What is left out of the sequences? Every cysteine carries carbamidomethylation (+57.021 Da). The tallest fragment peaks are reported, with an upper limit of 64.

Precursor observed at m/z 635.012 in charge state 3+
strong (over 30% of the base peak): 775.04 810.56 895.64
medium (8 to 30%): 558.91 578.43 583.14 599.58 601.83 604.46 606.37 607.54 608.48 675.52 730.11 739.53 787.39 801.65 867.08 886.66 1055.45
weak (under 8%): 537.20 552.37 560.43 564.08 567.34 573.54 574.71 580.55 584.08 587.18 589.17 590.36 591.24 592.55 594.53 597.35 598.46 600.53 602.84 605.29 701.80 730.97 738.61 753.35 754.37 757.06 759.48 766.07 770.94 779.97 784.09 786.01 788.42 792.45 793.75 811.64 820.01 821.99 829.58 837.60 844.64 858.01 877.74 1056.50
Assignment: IGIAAQALGLGEGAVNEAVK + a sodium ion in place of a proton (+21.982 Da) (site open) (prob. 90%)
Assigned peaks:
558.91: b12^2
560.43: y5
578.43: b13-H2O^2
583.14: y12^2
608.48: b7-NH3
675.52: y14^2
739.53: y15^2
775.04: y16^2
787.39: y8
788.42: y8 iso1
801.65: y17-H2O^2
810.56: y17^2
867.08: y18^2
886.66: y19-H2O^2
895.64: y19^2

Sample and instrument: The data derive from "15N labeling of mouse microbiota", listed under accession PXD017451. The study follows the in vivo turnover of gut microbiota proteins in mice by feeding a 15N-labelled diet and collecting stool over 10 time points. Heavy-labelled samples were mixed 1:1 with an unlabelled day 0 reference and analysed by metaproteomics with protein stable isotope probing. Conditions of this sample: organism: Mus musculus gut microbiota; material: stool; treatment: 15N-labelled diet; mixture: labelled sample plus unlabelled day 0 reference. Proteins were subjected to digestion with trypsin. Mass spectrometer LTQ Orbitrap Elite, fragmentation CID. Fragments were measured at unit resolution, so match them within 0.5 m/z.